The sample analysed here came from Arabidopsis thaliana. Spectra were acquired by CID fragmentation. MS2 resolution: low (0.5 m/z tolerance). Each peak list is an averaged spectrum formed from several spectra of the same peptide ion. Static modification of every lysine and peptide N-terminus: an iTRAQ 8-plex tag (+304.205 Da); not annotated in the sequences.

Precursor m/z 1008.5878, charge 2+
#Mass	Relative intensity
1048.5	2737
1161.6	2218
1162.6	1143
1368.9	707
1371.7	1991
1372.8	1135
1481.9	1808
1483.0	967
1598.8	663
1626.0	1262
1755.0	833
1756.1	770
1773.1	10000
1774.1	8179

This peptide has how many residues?
Peptide length = 16 residues.

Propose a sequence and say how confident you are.
LNLPILPTTTIGSFPQ
Estimated probability: 99%
Alternative assignments: none in contention

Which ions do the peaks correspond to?
mz,ion
1048.5,y10
1161.6,y11
1162.6,y11 isotope
1368.9,b10
1371.7,y13
1372.8,y13 isotope
1481.9,b11
1483.0,b11 isotope
1598.8,y15
1626.0,b13
1755.0,b14-H2O
1773.1,b14
1774.1,b14 isotope

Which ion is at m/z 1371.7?
The peak at m/z 1371.7 comes from y13, that is, the last 13 residues (PILPTTTIGSFPQ), charge 1+.

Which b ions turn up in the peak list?
b10, b11, b13 and b14.

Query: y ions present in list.
y10, y11, y13 and y15.